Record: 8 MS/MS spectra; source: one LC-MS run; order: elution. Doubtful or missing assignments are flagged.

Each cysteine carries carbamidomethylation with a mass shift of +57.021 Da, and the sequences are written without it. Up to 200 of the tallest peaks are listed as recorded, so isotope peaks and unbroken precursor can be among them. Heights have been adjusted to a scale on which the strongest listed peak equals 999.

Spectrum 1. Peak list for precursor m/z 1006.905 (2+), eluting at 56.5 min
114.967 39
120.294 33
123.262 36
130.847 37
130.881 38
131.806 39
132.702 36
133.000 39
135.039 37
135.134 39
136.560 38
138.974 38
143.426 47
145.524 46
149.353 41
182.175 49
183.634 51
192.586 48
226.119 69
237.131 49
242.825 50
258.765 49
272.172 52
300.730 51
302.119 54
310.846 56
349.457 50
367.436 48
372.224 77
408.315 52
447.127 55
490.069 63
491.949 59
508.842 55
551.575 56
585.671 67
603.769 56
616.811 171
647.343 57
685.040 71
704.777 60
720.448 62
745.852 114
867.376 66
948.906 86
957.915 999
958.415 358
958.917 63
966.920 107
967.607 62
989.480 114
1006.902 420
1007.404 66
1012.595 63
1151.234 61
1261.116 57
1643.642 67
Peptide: [Gln->pyro-Glu]-QES[Phospho]DEESRPQNTNYPR
Assignment confidence: 0.90
Calculated monoisotopic mass: 2011.7909 Da; Share of listed intensity explained: 49%; Taxon: Mus musculus; Residues whose order the peaks leave open: Q1-D4, S7-R8, P9-Y14, P15-R16
What each peak is:
272.172 y2
616.811 y10²⁺
745.852 y12²⁺
957.915 prec-H3PO4²⁺
958.415 prec-H3PO4²⁺ M+1
958.917 prec-H3PO4²⁺ M+2
989.480 y8
1006.902 prec²⁺
1007.404 prec²⁺ M+1
1643.642 b14-H3PO4

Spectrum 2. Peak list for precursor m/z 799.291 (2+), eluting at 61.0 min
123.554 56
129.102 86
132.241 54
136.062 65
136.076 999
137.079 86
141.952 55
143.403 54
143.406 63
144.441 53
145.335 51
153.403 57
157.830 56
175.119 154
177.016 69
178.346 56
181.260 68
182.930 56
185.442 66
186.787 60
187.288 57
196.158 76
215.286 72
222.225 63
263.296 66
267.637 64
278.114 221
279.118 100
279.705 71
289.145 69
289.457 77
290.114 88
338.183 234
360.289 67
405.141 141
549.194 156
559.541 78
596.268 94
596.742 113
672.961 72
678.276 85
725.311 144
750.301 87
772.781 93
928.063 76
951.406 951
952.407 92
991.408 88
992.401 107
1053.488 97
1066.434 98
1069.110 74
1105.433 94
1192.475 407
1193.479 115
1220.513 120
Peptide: GSYGS[Phospho]DPEEEEYR
Assignment confidence: 0.99
Calculated monoisotopic mass: 1596.5617 Da; Share of listed intensity explained: 56%; Taxon: Mus musculus; Residues whose order the peaks leave open: G1-S5, P7-E8
What each peak is:
136.076 imm. Y
137.079 imm. Y M+1
175.119 y1
290.114 b3-H2O
338.183 y2
549.194 b6-H3PO4
596.268 y4
596.742 y10-H3PO4²⁺
678.276 y11-H3PO4²⁺
725.311 y5
750.301 prec-H3PO4²⁺
951.406 y7
952.407 y7 M+1
1066.434 y8
1192.475 y10-H3PO4
1193.479 y10-H3PO4 M+1

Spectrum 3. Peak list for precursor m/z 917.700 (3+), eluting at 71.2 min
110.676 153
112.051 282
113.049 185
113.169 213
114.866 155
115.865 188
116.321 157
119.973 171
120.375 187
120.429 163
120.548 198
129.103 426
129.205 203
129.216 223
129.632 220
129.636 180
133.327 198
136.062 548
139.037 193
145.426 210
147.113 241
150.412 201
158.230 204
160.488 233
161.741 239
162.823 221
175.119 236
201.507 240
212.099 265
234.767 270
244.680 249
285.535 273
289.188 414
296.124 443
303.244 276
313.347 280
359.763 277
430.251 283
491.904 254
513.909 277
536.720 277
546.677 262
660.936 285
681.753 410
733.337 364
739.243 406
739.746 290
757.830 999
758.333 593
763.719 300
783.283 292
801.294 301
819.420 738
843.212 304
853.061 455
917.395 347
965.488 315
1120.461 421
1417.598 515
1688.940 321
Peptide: NST[Phospho]PSEPDSGQGPPAEEEEGEEEAAK
Assignment confidence: 0.25
Other contenders: NSTPS[Phospho]EPDSGQGPPAEEEEGEEEAAK (confidence 0.15); NS[Phospho]TPSEPDSGQGPPAEEEEGEEEAAK (confidence 0.15)
What each peak is for the leading candidate:
129.103 y1-H2O
147.113 y1
289.188 y3
733.337 y7
757.830 y14²⁺
758.333 y14²⁺ M+1
1120.461 y10
1417.598 y13

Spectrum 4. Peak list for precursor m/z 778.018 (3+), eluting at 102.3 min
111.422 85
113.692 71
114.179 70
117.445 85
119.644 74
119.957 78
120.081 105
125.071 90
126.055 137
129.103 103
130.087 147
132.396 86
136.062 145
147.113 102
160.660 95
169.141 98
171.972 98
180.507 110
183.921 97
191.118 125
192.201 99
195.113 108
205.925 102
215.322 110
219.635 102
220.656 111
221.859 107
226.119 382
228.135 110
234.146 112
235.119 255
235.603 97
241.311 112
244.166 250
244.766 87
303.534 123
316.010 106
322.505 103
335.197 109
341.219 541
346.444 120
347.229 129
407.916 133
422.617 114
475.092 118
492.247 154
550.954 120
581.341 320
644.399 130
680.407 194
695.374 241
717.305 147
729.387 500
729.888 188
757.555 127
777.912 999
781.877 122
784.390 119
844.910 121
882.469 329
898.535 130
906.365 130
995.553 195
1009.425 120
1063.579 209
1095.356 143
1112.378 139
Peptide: LNS[Phospho]QESDEEPQISDVPHISK
Assignment confidence: 0.55
Other contenders: LNSQES[Phospho]DEEPQISDVPHISK (confidence 0.35)
Taxon: Mus musculus
What each peak is for the leading candidate:
129.103 y1-H2O
130.087 y1-NH3
147.113 y1
228.135 b2
234.146 y2
347.229 y3
581.341 y5
680.407 y6
882.469 y8
995.553 y9
1095.356 b9-NH3
1112.378 b9

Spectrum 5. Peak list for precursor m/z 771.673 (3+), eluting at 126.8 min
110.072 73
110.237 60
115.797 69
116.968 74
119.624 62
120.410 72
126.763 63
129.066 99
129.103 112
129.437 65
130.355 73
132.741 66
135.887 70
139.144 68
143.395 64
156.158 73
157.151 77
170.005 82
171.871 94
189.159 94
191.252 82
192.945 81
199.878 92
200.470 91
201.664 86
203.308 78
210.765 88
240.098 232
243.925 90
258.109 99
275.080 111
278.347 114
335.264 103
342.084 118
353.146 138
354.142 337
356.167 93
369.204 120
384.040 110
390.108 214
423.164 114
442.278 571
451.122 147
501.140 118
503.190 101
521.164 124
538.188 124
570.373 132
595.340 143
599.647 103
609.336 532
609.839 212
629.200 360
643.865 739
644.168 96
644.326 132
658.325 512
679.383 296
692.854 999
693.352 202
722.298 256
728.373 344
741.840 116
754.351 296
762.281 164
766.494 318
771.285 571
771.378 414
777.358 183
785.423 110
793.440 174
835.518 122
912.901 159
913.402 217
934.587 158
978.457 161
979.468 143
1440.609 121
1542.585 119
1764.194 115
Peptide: EQNCDLAPS[Phospho]GEVS[Phospho]PVKPLGR
Assignment confidence: 0.90
Calculated monoisotopic mass: 2311.9909 Da; Share of listed intensity explained: 34%; Taxon: Mus musculus; Residues whose order the peaks leave open: E1-Q2, N3-L6, P8-S13, P14-V15, P17-R20
What each peak is:
240.098 b2-H2O
258.109 b2
354.142 b3-H2O
390.108 internal-NCD
442.278 y4
451.122 internal-PS[Phospho]GE
503.190 internal-NCDL
570.373 y5
629.200 b5-H2O
644.326 y12-H3PO4²⁺
692.854 y13-H3PO4²⁺
693.352 y13-H3PO4²⁺ M+1
728.373 y14-H3PO4²⁺
741.840 y13²⁺
766.494 y7
777.358 y14²⁺
835.518 y8-H3PO4
934.587 y9-H3PO4

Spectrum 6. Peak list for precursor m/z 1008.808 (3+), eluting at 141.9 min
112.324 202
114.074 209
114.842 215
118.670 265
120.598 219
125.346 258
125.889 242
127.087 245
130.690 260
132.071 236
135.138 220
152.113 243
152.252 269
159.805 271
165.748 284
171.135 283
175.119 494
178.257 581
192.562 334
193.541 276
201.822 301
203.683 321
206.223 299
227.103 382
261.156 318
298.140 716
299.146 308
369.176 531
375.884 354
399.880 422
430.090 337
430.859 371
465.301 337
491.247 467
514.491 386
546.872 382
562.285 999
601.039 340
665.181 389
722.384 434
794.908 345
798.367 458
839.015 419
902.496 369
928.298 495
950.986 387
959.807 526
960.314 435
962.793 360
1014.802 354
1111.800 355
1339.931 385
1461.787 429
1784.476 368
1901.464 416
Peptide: APEASEAAATQASPTTQLS[Phospho]ETQVLATENK
Assignment confidence: 0.50
Other contenders: APEASEAAATQAS[Phospho]PTTQLSETQVLATENK (confidence 0.30)
What each peak is for the leading candidate:
261.156 y2
298.140 b3
299.146 b3 M+1
369.176 b4
491.247 y4
562.285 y5
798.367 b9
902.496 y8

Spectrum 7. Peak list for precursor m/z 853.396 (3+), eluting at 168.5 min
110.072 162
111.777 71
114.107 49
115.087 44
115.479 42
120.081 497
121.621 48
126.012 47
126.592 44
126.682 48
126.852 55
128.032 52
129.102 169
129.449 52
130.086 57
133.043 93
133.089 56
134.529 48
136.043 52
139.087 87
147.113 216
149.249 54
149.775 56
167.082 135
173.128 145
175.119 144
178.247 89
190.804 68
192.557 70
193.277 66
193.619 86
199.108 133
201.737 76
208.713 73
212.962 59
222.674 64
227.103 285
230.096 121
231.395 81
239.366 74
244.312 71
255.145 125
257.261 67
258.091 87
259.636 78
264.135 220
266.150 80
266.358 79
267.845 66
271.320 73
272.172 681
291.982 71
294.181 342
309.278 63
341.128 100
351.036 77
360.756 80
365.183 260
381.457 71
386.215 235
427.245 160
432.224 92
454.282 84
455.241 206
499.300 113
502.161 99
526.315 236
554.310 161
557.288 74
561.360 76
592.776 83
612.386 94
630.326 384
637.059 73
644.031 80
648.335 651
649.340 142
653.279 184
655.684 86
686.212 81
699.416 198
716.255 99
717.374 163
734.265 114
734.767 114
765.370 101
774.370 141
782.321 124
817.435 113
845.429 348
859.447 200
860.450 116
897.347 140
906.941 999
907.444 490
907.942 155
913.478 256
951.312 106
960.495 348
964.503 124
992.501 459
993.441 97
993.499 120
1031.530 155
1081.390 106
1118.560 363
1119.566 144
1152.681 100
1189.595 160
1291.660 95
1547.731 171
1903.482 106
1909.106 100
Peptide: S[Phospho]PPTPSVPPAPCTASATCSLLNPR
Assignment confidence: 0.90
Other contenders: SPPT[Phospho]PSVPPAPCTASATCSLLNPR (confidence 0.05)
Calculated monoisotopic mass: 2557.1706 Da; Share of listed intensity explained: 45%; Taxon: Mus musculus; Residues whose order the peaks leave open: S1-V7, P8-A10, P11-T13
What each peak is for the leading candidate:
133.043 imm. C(cam)
167.082 b2-H3PO4
175.119 y1
255.145 y2-NH3
264.135 b3-H3PO4
266.150 internal-PPA
272.172 y2
294.181 internal-VPP
365.183 b4-H3PO4
386.215 y3
499.300 y4
612.386 y5
648.335 b7-H3PO4
649.340 b7-H3PO4 M+1
699.416 y6
765.370 y14-H2O²⁺
774.370 y14²⁺
859.447 y7
860.450 y7 M+1
906.941 y17²⁺
907.444 y17²⁺ M+1
907.942 y17²⁺ M+2
913.478 b10-H3PO4
960.495 y8
993.441 b10-H2O
1031.530 y9
1118.560 y10
1119.566 y10 M+1
1189.595 y11
1547.731 y14

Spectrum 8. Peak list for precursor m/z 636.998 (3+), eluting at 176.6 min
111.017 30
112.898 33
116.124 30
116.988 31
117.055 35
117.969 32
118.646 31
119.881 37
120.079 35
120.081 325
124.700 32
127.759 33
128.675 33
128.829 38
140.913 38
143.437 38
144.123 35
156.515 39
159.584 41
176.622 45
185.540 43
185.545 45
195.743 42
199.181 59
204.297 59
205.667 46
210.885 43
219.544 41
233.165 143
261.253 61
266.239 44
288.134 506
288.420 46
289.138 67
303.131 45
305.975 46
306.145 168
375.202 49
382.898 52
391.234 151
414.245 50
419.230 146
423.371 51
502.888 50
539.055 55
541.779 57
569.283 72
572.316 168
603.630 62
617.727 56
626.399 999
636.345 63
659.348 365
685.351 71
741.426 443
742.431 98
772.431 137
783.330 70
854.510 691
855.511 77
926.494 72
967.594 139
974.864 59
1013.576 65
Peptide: S[Phospho]KSEASLLQLLSGTPAAR
Assignment confidence: 0.65
Other contenders: SKSEAS[Phospho]LLQLLSGTPAAR (confidence 0.15); SKS[Phospho]EASLLQLLSGTPAAR (confidence 0.10)
Taxon: Mus musculus
What each peak is for the leading candidate:
414.245 y4
569.283 b10²⁺
572.316 y6
659.348 y7
685.351 b7-H3PO4
772.431 y8
783.330 b7
926.494 b9-H3PO4
1013.576 y10

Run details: Source organism: Mus musculus. The study asks how loss of the nuclear-envelope phosphatase CTDNEP1 drives MYC-amplified medulloblastoma. Label-free phosphoproteomics compared primary cerebellar neural progenitor cells from Ctdnep1 conditional knockout mice with control mice to find candidate CTDNEP1 substrates. The proteins were cleaved with trypsin. Instrument = LTQ Orbitrap Elite.